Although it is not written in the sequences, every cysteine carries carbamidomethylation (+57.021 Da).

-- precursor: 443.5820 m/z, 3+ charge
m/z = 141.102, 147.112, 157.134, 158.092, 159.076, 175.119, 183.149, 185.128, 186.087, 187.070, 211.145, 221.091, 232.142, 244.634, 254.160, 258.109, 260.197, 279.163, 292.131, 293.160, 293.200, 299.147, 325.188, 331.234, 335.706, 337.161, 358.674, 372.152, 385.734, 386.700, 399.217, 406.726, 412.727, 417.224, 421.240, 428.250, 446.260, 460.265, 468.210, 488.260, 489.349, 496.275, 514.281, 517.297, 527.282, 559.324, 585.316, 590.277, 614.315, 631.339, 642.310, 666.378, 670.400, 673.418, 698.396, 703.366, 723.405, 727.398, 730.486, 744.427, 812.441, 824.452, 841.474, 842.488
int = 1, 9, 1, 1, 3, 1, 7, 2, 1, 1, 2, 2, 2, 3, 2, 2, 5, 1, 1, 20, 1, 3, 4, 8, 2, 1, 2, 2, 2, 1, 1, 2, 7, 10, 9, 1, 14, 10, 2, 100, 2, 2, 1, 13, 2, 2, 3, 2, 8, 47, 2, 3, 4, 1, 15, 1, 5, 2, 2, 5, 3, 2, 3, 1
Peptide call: RPYAPINAN(deam)AIK
Assignment confidence: 0.99
Modifications: deamidation on N9
Formula: C60H97N17O17
Precursor error: -0.5 ppm
Share of listed intensity explained: 88%
Cleavages seen: 10 of 11
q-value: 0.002
Protein: Metastasis-associated protein MTA2 (Mta2, Q9R190)
Observed mass: 1327.724 Da
Order not fixed by the main ion series: R1-P2
Peak assignments: 147.11 y1, 157.13 internal AI-CO, 158.09 internal NA-CO, 159.08 internal AN(deam)-CO, 183.15 internal PI-CO, 185.13 internal AI, 186.09 internal NA, 187.07 internal AN(deam), 211.15 internal PI, 244.63 b4++, 254.16 b2, 258.11 internal AN(deam)A, 260.20 y2, 293.16 b5++, 325.19 internal PIN, 331.23 y3, 372.15 internal NAN(deam)A, 399.22 b3-H2O, 406.73 b7++, 412.73 y8-NH3++, 417.22 b3, 421.24 y8++, 428.25 y4-H2O, 446.26 y4, 460.27 a4, 488.26 b4, 517.30 y5, 585.32 b5, 614.32 y6-NH3, 631.34 y6, 670.40 a6, 698.40 b6, 727.40 y7-NH3, 744.43 y7, 812.44 b7, 824.45 y8-NH3, 841.47 y8

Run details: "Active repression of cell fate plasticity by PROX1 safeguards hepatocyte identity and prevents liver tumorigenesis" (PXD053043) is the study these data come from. The sample comes from Mus musculus. The proteins underwent trypsin digestion. Setup: Orbitrap Exploris 480, HCD.